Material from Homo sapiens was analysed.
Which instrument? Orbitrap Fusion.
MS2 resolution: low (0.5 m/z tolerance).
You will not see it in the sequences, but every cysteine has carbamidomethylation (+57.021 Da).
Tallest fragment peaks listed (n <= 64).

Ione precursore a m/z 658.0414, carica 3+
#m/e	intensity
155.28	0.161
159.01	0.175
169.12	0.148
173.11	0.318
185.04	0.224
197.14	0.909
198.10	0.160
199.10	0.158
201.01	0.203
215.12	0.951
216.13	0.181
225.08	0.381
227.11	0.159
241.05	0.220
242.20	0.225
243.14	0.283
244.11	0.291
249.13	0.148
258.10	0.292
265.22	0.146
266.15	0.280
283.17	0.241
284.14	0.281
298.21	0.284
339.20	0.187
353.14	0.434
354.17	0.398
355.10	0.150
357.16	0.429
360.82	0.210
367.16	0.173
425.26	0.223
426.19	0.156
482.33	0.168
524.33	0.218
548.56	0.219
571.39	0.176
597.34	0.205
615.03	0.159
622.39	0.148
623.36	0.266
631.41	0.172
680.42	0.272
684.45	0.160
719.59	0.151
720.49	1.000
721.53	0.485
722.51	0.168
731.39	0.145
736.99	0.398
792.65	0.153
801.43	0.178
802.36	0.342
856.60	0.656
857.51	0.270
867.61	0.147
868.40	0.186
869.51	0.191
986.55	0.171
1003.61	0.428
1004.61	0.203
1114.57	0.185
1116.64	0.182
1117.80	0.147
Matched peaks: 283.17: y2 +QK[+8.0142]; 425.26: y4 +AA; 524.33: y5 +V; 623.36: y6 +V; 720.49: y7 +P; 360.82: y7++; 856.60: y8 +K[+8.0142]; 1003.61: y9 +F; 680.42: y12++ +NEL; 736.99: y13++ +L; 243.14: b2 +EL; 265.22: y2-H2O; 266.15: y2-NH3; 986.55: y9-NH3; 792.65: y14-H2O++; 225.08: b2-H2O; 353.14: b3-H2O; 215.12: a2; 1116.64: y10 or b9; 721.53: y7 isotope; 857.51: y8 isotope; 1004.61: y9 isotope
Proposed peptides:
  ELQELNELFK[+8.0142]PVVAAQK[+8.0142], very high
Modifications: a heavy SILAC label on K10 and a heavy SILAC label on K17
Elemental formula: C77[13C]12H146N18[15N]4O27
Theoretical neutral mass: 1971.1012 Da
Precursor error: +0.6 ppm
Protein: Zinc finger CCCH domain-containing protein 15 (ZC3H15, Q8WU90)
Taxon: Homo sapiens
Observed mass: 1971.102 Da
Order taken from the database: E1-L2, Q3-E4, N6-L8, Q16-K17